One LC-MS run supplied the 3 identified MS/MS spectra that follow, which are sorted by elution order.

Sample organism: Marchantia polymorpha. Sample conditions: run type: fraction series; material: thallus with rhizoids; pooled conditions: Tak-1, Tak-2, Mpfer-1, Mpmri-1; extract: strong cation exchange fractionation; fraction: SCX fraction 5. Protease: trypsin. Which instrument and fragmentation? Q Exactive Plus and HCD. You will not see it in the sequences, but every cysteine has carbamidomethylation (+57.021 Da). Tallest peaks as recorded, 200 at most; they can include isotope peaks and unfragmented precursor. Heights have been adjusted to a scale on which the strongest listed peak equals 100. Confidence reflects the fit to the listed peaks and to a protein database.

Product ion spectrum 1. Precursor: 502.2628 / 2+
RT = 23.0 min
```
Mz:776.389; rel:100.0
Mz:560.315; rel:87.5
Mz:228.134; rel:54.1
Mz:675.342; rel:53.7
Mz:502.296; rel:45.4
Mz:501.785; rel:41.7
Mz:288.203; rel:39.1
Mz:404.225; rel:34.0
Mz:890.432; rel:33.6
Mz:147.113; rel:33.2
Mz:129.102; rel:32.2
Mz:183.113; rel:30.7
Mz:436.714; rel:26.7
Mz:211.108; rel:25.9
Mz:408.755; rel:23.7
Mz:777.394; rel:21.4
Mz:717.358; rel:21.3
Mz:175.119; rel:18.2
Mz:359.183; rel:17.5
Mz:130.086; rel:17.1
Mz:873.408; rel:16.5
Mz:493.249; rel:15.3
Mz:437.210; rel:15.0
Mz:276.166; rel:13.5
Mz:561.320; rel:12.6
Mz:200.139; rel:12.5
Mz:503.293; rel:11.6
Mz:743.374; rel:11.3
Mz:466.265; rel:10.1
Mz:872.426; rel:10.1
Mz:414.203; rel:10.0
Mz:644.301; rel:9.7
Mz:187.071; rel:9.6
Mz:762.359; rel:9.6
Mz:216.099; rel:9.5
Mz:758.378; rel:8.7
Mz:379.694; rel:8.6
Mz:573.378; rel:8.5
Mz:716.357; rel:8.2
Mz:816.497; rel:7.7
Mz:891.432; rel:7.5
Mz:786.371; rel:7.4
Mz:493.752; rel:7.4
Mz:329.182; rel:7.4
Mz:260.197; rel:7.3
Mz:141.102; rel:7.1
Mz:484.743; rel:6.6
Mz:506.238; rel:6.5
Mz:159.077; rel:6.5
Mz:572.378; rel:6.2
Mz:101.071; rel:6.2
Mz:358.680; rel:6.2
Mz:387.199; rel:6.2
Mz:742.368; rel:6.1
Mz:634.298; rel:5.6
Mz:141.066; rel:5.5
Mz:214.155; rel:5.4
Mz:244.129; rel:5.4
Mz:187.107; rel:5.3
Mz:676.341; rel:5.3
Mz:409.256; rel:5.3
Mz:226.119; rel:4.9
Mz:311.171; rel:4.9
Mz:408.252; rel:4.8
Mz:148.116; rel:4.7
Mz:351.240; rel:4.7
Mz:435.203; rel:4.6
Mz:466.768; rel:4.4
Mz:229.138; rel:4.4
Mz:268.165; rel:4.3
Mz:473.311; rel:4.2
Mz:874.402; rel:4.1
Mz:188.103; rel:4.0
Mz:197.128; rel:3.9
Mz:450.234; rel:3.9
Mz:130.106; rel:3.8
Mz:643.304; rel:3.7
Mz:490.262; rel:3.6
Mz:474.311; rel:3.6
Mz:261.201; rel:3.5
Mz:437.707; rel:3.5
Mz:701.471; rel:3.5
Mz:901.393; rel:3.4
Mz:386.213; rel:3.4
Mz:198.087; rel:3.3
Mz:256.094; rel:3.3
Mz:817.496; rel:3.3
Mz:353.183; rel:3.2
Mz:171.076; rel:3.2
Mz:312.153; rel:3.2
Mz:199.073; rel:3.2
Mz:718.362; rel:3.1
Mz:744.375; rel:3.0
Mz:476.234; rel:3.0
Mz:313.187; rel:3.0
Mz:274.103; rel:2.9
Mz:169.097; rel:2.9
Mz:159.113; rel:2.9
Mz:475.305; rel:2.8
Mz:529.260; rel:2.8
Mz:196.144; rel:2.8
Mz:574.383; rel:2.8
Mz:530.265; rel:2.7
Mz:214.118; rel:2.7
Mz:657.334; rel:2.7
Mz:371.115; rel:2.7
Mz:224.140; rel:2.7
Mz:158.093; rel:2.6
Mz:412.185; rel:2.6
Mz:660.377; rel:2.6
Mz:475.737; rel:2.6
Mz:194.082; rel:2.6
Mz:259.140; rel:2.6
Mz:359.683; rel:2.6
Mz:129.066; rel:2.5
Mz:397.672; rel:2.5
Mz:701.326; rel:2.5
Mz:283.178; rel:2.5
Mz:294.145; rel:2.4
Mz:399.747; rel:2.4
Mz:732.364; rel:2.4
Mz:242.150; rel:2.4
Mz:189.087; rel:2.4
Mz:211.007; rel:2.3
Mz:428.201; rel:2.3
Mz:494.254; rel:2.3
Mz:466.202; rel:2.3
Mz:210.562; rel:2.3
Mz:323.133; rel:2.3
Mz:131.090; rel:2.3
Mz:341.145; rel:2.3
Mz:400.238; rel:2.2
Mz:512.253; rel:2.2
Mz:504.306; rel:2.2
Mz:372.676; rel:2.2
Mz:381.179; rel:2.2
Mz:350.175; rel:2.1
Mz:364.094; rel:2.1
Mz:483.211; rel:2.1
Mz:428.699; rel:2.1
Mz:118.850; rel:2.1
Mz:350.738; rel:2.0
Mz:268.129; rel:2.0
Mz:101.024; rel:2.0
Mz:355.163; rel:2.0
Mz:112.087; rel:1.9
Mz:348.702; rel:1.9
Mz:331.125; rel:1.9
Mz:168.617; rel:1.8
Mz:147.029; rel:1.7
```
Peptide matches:
1) LNTDGVQTR (prob. 0.99)
Annotated peaks:
immonium Q: 101.071
immonium R-17: 112.087
y1-17: 158.093
y1: 175.119
internal NT-28: 188.103
internal NT-18: 198.087
a2: 200.139
b2-17: 211.108
internal NT: 216.099
b2: 228.134
b2 M+1: 229.138
internal TDG-18: 256.094
y2-17: 259.140
internal TDG: 274.103
y2: 276.166
b3-18: 311.171
b3-17: 312.153
b3: 329.182
internal NTD: 331.125
y7-18(2+): 379.694
y3-18: 386.213
y3-17: 387.199
y3: 404.225
y8-18(2+): 436.714
y8-17(2+): 437.210
y5: 560.315
y5 M+1: 561.320
y6-18: 657.334
y6: 675.342
y6 M+1: 676.341
y7-18: 758.378
y7: 776.389
y7 M+1: 777.394
y8-18: 872.426
y8-17: 873.408
y8: 890.432
y8 M+1: 891.432
Probable co-eluting peptide: ADDKVNVLK, 2+, precursor 501.28. Ions: y1 147.113, b2 187.071, y2 260.197, y4 473.311, b5 529.260, y5 572.378, b6 643.304, b7 742.368

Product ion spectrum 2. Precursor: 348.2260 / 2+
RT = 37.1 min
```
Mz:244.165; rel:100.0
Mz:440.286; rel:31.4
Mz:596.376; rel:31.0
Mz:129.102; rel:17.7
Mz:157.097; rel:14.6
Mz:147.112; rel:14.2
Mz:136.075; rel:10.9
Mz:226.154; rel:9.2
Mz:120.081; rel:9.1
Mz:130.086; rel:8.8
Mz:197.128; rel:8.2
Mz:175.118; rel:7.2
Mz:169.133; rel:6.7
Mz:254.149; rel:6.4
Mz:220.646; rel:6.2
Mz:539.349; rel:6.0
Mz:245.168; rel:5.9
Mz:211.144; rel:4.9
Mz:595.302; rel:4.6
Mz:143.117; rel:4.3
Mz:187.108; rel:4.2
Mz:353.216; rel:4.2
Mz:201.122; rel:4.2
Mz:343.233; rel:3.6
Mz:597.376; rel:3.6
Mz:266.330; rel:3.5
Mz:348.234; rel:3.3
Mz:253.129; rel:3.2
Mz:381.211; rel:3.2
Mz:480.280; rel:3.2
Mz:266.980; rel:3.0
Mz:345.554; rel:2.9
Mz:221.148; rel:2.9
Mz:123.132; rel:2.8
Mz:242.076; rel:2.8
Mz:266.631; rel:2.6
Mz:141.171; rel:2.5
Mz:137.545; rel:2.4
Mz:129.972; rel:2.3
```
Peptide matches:
1) VGVPVPK (prob. 0.99)
Annotated peaks:
a2: 129.102
y1-17: 130.086
y1: 147.112
b2: 157.097
internal VP-28: 169.133
internal VP: 197.128
y4(2+): 220.646
y4(2+) M+1: 221.148
y2-18: 226.154
y2: 244.165
y2 M+1: 245.168
internal GVP: 254.149
y3: 343.233
b4: 353.216
y4: 440.286
y5: 539.349
y6: 596.376
y6 M+1: 597.376

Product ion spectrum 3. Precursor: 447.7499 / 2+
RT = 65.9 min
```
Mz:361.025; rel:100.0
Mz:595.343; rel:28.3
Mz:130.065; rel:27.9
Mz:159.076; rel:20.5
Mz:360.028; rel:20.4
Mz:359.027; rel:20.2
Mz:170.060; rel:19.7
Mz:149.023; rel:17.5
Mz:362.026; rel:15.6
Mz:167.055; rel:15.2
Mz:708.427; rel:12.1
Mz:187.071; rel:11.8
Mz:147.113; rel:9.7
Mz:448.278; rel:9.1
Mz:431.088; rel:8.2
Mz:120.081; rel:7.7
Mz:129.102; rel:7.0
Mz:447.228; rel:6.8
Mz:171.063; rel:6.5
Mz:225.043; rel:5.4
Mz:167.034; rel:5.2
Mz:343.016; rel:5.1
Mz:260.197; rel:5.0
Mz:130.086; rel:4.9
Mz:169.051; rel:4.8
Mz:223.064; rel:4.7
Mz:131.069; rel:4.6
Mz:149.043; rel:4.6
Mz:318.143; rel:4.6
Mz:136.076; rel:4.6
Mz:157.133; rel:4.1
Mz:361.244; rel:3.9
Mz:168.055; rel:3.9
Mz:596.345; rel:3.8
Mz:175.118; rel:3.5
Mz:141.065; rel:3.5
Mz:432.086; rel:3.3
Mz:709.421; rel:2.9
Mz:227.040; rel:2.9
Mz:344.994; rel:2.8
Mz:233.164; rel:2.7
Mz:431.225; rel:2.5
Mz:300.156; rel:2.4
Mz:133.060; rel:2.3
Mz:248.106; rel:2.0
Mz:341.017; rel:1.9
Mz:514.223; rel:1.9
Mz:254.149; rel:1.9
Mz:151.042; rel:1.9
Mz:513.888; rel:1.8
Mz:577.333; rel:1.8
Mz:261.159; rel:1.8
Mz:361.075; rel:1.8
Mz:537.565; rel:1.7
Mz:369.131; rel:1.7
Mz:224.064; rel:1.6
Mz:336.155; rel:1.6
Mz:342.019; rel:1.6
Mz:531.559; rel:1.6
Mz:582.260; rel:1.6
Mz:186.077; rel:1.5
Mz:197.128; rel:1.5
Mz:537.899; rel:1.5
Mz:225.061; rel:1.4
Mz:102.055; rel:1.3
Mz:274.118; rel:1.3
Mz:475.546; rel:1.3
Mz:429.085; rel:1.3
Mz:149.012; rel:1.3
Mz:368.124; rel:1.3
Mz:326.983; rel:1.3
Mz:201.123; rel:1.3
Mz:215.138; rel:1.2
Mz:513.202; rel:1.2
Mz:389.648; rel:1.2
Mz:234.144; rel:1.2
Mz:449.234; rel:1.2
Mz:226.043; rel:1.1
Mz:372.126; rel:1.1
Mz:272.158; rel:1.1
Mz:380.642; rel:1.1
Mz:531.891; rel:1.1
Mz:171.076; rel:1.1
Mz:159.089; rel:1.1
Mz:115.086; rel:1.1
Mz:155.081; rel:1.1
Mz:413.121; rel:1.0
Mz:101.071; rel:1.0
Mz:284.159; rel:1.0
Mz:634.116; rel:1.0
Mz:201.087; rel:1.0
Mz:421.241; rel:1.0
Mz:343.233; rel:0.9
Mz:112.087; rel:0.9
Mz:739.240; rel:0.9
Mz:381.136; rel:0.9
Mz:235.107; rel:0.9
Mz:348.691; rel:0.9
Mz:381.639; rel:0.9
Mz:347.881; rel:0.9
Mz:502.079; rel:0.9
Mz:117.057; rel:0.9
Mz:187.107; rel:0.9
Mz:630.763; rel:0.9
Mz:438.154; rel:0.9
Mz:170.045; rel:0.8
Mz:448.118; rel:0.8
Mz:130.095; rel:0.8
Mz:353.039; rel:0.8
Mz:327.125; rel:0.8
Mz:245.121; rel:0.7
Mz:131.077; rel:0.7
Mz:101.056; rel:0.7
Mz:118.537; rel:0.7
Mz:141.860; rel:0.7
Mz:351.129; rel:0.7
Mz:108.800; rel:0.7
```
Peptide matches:
1) DAIFSTLK (prob. 0.95)
Annotated peaks:
immonium F: 120.081
y1-18: 129.102
y1-17: 130.086
y1: 147.113
a2: 159.076
b2: 187.071
y2: 260.197
a3: 272.158
b3: 300.156
internal FST-18: 318.143
internal FST: 336.155
y3-18: 343.233
y3: 361.244
y5-18: 577.333
y5: 595.343
y5 M+1: 596.345
y6: 708.427